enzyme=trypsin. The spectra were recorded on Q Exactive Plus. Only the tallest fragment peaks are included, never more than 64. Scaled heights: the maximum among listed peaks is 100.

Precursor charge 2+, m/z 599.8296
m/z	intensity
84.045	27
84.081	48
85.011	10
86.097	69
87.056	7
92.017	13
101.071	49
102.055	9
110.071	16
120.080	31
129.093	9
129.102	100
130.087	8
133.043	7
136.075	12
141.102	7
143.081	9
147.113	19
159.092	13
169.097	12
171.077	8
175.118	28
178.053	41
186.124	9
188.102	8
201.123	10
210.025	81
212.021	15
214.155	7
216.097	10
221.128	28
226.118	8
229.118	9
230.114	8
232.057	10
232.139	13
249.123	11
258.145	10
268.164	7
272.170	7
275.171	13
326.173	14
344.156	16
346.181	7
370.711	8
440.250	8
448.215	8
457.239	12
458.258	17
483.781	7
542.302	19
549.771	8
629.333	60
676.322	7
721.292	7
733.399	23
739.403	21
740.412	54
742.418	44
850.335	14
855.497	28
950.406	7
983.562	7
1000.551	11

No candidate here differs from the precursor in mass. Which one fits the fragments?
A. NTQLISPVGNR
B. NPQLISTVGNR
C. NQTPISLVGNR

NTQLISPVGNR, choice A.

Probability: 99%
Explained peaks: 175.118 is y1, 346.181 is y3, 542.302 is y5, 629.333 is y6, 742.418 is y7, 855.497 is y8, 983.562 is y9, 216.097 is b2, 344.156 is b3, 457.239 is b4, 87.056 is a1, 188.102 is a2, 84.045 is immonium Q-NH3, 86.097 is immonium L/I, 101.071 is immonium Q